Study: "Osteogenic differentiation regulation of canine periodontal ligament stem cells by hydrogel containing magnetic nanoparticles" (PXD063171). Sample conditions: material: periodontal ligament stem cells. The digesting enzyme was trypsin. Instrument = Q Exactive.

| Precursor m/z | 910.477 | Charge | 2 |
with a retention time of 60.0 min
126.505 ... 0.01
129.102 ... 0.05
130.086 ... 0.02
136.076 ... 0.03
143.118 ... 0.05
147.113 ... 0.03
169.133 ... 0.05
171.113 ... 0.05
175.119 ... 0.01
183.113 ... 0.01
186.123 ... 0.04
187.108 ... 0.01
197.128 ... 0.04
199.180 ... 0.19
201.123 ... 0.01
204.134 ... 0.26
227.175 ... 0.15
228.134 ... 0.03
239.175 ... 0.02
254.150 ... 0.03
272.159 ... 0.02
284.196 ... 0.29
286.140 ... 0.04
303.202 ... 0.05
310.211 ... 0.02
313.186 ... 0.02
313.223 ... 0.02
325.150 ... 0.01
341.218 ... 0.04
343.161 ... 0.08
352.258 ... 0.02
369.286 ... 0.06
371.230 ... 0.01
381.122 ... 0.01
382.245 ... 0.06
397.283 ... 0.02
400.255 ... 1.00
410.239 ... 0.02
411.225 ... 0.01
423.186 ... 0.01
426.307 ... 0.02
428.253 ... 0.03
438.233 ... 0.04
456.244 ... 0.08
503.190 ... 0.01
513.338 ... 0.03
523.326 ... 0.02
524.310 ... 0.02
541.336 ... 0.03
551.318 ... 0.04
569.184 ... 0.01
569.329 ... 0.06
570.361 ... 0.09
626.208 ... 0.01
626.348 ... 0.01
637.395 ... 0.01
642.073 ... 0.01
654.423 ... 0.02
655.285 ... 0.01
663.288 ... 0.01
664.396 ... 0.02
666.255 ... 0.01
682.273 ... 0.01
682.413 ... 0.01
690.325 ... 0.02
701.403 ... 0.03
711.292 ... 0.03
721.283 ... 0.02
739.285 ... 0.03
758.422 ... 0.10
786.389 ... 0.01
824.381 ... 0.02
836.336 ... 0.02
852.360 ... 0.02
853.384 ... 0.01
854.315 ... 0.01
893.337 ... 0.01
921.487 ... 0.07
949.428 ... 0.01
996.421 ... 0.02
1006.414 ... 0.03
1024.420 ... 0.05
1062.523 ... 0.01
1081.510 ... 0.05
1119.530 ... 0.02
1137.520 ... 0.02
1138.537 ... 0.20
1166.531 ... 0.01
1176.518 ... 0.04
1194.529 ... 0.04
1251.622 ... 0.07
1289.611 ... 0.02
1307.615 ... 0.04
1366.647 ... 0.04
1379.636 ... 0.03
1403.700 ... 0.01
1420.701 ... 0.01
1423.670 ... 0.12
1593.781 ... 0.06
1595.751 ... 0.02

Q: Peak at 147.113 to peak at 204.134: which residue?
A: The distance between the peaks is 57.021, which fits the residue mass of glycine (G), 57.021.

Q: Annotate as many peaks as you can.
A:
  147.113 y1
  204.134 y2
  303.202 y3
  400.255 y4
  513.338 y5
  570.361 y6
  701.403 y7
  758.422 y8
  921.487 y9
  1081.510 y10
  1138.537 y11
  1251.622 y12
  1366.647 y13
  1423.670 y14
  1593.781 y16
  227.175 b2
  284.196 b3
  397.283 b4
  569.329 b6
  682.413 b7
  1062.523 b10
  1307.615 b13
  1420.701 b14
  129.102 y1-H2O
  130.086 y1-NH3
  186.123 y2-H2O
  187.108 y2-NH3
  382.245 y4-H2O
  551.318 b6-H2O
  664.396 b7-H2O
  1289.611 b13-H2O
  199.180 a2
  369.286 a4
  541.336 a6
  143.118 LG-CO internal
  169.133 PV-CO internal
  171.113 LG internal
  197.128 PV internal
  228.134 GLG internal
  254.150 PVG internal
  286.140 LGD internal
  310.211 IPV internal
  341.218 LGLG internal
  343.161 GLGD internal
  381.122 GC[Carbamidomethyl]Y internal
  136.076 immonium Y

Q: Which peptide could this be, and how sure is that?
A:
- ILGLGDLGC[Carbamidomethyl]YGMGIPVGK (very strong)

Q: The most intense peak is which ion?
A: The peak at m/z 400.255 is y4: the last 4 residues (PVGK), charge 1+.

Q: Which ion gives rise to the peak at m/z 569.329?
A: m/z 569.329 represents b6, namely the first 6 residues (ILGLGD), charge 1+.

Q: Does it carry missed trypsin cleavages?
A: No site was missed.